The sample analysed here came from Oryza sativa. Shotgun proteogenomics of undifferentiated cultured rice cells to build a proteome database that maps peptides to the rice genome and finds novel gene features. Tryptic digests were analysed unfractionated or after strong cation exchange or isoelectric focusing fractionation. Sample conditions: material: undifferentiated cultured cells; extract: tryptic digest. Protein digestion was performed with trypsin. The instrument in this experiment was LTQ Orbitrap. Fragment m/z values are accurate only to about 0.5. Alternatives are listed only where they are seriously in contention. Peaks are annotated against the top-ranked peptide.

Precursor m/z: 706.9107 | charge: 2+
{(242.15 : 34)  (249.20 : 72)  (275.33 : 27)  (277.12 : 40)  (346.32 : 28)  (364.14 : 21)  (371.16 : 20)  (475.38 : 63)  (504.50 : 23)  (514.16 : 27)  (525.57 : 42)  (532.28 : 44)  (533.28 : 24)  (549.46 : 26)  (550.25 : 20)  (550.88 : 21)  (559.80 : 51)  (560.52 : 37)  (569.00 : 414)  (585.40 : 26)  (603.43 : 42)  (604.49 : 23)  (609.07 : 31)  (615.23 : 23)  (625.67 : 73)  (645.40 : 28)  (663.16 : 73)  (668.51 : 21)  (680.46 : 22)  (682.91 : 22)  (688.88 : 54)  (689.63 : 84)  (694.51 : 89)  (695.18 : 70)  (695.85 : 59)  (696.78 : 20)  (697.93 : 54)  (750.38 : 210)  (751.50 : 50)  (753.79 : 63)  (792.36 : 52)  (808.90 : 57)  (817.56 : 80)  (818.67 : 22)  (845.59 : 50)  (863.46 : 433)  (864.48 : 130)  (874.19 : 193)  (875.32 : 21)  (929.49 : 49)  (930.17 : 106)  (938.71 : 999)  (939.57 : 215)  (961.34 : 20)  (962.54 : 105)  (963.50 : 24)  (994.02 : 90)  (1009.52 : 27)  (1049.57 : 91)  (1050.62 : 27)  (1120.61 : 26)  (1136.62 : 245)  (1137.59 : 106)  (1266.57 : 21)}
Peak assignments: y4 at 475.38, y5 at 603.43, y6 at 750.38, y7 at 863.46, y8 at 962.54, y9 at 1049.57, y10 at 1136.62, y10++ at 569.00, b2 at 277.12, b3 at 364.14, b5 at 550.25, b11 at 1266.57, y3-NH3 at 371.16, y5-H2O at 585.40, b5-H2O at 532.28, b6-H2O at 645.40, b7-H2O at 792.36, b10-H2O at 1120.61, a2 at 249.20, parent-H2O++ at 697.93, y6 isotope at 751.50, y7 isotope at 864.48, y8 isotope at 963.50, y9 isotope at 1050.62, y10 isotope at 1137.59
Match: YLSSVLFQSIKK
How sure: secure
Not ruled out: nothing close
Molecular formula: C67H109N15O18
Mass error: -0.5 ppm
Intensity explained: 44%
Measured neutral mass: 1411.807 Da